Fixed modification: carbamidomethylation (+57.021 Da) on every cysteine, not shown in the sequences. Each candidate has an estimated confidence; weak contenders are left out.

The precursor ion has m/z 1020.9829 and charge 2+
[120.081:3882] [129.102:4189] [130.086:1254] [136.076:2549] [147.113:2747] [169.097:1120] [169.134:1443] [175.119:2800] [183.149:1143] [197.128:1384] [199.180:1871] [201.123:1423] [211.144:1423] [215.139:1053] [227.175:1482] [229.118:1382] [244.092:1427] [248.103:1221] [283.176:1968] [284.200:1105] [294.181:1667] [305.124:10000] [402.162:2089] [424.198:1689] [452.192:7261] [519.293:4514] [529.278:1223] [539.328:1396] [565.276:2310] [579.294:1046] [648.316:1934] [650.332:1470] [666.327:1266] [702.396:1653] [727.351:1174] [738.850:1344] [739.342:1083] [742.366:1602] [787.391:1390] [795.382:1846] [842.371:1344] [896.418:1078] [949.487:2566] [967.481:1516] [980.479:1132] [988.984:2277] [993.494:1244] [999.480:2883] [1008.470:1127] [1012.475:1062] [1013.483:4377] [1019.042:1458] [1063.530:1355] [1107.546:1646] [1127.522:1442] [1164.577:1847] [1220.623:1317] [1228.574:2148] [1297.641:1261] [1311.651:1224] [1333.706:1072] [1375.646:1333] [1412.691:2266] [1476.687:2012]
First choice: [Carbamyl]-GFGFITFTNPEHASVAM[Oxidation]R (0.90)
Mods: carbamylation on the N-terminus and oxidation on M17
Elemental formula: C91H133N25O27S
Calculated monoisotopic mass: 2039.9523 Da
Precursor error: -0.5 ppm
Bond coverage: 12 of 17
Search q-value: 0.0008
Order taken from the database: G1-F2, P10-E11, S14-M17
Peaks accounted for:
* 305.124 = b3
* 452.192 = b4
* 1013.483 = y9
* 120.081 = immonium F
* 175.119 = y1
* 949.487 = y9-CH4SO
* 565.276 = b5
* 988.984 = prec-CH4SO²⁺
* 1412.691 = y13-CH4SO
* 1228.574 = y11
* 1476.687 = y13
* 648.316 = b6-H2O
* 1164.577 = y11-CH4SO
* 795.382 = y14²⁺
* 424.198 = a4
* 650.332 = y6
* 1127.522 = y10
* 787.391 = y7
* 197.128 = internal-IT-H2O
* 1063.530 = y10-CH4SO
* 738.850 = y13²⁺
* 1375.646 = y12
* 666.327 = b6
* 1311.651 = y12-CH4SO
* 248.103 = b2
* 896.418 = b8-H2O
* 1012.475 = prec-NH3²⁺
* 215.139 = internal-IT
* 579.294 = y5

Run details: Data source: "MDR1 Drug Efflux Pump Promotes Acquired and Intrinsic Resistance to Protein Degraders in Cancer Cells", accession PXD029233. Sample from Homo sapiens. Recorded for this sample: strain: SUM159; material: cancer cells; resistance: MZ1-resistant; extract: total proteome. The peptides result from digestion with trypsin. Note that fragmentation was by HCD.